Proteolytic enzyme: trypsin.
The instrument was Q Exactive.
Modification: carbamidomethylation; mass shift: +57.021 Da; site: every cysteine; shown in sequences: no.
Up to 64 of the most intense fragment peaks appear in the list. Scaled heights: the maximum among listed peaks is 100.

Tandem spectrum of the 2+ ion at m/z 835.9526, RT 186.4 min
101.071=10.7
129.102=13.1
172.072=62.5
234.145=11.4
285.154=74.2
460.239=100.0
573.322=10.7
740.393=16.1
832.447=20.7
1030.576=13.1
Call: (carb)-QLIDQVVSTALPESK (prob. 90%)
Modifications: carbamylation on the N-terminus | Elemental formula: C72H123N19O26 | Theoretical neutral mass: 1669.8887 Da | Precursor error: +1.2 ppm | Share of listed intensity explained: 100% | Bonds covered: 8 of 14 | Stretches of unproven order: I3-Q5, S8-A10, P12-E13, S14-K15
Ion assignments:
101.071=10.7 Imm-Q
129.102=13.1 y1-H2O
172.072=62.5 b1
234.145=11.4 y2
285.154=74.2 b2
460.239=100.0 y4
573.322=10.7 y5
740.393=16.1 b6
832.447=20.7 y8
1030.576=13.1 y10